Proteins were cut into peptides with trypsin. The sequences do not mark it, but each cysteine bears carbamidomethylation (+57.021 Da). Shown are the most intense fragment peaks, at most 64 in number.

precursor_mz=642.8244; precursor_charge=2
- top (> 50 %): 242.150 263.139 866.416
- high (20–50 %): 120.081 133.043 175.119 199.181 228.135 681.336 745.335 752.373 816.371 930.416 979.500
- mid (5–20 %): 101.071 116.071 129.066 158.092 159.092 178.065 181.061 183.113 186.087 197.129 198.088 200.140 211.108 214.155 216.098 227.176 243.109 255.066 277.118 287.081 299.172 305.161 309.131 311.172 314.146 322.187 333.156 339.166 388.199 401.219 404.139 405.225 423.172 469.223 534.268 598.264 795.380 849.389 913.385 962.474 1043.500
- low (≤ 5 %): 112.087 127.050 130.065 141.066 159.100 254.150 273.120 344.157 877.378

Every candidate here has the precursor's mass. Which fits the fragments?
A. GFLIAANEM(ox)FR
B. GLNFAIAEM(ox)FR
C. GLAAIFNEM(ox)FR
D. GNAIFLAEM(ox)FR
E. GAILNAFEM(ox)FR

Option: E; peptide: GAILNAFEM(ox)FR. For the b and y ions, the match counts are 4 for A, 4 for B, 6 for C, 5 for D and 10 for E.

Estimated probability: 0.99
Peaks accounted for: 101.071 -> a2 | 112.087 -> imm R-NH3 | 120.081 -> imm F | 129.066 -> b2 | 158.092 -> y1-NH3 | 175.119 -> y1 | 214.155 -> a3 | 242.150 -> b3 | 299.172 -> internal LNA | 305.161 -> y2-NH3 | 322.187 -> y2 | 333.156 -> internal NAF | 405.225 -> y3-CH4SO | 469.223 -> y3 | 534.268 -> y4-CH4SO | 598.264 -> y4 | 681.336 -> y5-CH4SO | 745.335 -> y5 | 752.373 -> y6-CH4SO | 816.371 -> y6 | 866.416 -> y7-CH4SO | 913.385 -> y7-NH3 | 930.416 -> y7 | 979.500 -> y8-CH4SO | 1043.500 -> y8